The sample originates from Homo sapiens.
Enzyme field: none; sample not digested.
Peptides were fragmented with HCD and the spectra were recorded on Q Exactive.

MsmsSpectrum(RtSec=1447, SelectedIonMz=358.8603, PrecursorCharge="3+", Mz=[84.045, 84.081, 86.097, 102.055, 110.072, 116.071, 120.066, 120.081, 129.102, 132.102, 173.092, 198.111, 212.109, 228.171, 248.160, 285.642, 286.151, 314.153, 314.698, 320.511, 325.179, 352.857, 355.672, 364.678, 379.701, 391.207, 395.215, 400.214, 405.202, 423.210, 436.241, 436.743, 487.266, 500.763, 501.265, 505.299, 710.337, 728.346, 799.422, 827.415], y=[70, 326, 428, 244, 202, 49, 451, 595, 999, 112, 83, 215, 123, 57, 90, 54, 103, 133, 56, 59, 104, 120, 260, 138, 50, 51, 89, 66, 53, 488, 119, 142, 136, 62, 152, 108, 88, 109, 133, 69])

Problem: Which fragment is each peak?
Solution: 84.045 [imm(E-H2O)], 84.081 [imm(K-NH3)], 102.055 [y1-H2O], 110.072 [imm(H)], 116.071 [y2-NH3++], 120.066 [y1], 120.081 [imm(F)], 212.109 [b3++], 228.171 [internal VK], 248.160 [y2], 285.642 [b4++], 286.151 [b2], 314.153 [b5++], 352.857 [prec-H2O+++], 355.672 [b6-H2O++], 364.678 [b6++], 395.215 [y7++], 405.202 [b3-H2O], 423.210 [b3], 505.299 [y5], 710.337 [b6-H2O], 728.346 [b6], 799.422 [a7], 827.415 [b7]

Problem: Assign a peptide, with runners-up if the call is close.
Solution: REHFGTVKT
Probability correct: 0.99
Close rivals: none found